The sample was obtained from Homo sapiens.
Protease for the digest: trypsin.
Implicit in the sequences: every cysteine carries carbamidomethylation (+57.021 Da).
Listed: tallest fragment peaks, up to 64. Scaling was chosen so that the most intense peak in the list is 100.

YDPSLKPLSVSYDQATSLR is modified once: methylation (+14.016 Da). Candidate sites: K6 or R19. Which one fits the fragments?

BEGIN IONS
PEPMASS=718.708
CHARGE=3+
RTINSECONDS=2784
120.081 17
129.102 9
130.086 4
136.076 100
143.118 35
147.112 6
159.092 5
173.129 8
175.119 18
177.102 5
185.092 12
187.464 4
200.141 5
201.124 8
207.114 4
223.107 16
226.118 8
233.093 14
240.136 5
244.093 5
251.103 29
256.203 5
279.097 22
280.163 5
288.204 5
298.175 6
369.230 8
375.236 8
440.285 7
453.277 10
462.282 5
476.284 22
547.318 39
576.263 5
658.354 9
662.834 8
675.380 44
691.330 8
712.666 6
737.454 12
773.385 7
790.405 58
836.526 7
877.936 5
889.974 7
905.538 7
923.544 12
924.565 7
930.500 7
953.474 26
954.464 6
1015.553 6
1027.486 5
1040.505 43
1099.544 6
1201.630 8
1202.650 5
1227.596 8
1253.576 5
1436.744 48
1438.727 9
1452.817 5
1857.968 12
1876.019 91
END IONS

The location is K6: YDPSLK[Methyl]PLSVSYDQATSLR. y6 at 675.380, y7 at 790.405 and y13 at 1436.744 can be matched with the modification on K6, but not with it on R19.

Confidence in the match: very likely
Ions assigned:
136.076,imm. Y
1876.019,y17
790.405,y7
1436.744,y13
675.380,y6
1040.505,y9
547.318,y5
251.103,a2
953.474,y8
476.284,y4
279.097,b2
175.119,y1
185.092,int. PS
658.354,y6-NH3
201.124,int. SL
173.129,int. SL-CO
375.236,y3
1201.630,b11
773.385,y7-NH3
440.285,int. PSLK[Methyl]
889.974,y16++
298.175,int. PSL
1015.553,b9
256.203,int. LK[Methyl]
244.093,int. DQ
280.163,int. PSL-H2O
576.263,b5
288.204,y2